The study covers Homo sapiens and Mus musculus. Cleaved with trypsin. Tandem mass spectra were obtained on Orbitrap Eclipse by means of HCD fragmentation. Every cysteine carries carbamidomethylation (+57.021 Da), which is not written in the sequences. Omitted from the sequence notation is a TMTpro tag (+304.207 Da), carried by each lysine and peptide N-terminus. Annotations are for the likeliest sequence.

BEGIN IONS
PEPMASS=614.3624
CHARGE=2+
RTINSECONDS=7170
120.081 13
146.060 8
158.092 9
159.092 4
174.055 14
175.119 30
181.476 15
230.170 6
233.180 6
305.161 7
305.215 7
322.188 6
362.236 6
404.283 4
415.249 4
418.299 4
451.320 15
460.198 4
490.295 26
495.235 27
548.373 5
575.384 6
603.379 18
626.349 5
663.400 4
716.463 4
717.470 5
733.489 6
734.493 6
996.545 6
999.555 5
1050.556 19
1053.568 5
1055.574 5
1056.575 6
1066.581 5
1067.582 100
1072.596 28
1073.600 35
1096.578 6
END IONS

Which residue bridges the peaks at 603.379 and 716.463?
Subtraction gives 113.084, which matches the residue mass of leucine or isoleucine (L/I) (113.084).

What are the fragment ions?
- 175.119: y1 +R
- 322.188: y2 +F
- 362.236: b1 +G
- 490.295: b2 +Q
- 603.379: b3 +I
- 716.463: b4 +L
- 158.092: y1-NH3
- 305.161: y2-NH3
- 495.235: y3-NH3
- 575.384: a3
- 120.081: F immonium
- 159.092: W immonium
- 305.215: whole tag

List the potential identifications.
GQILW[Trp->Kynurenin]FR (confidence 0.90)

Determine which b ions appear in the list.
b1, b2, b3 and b4.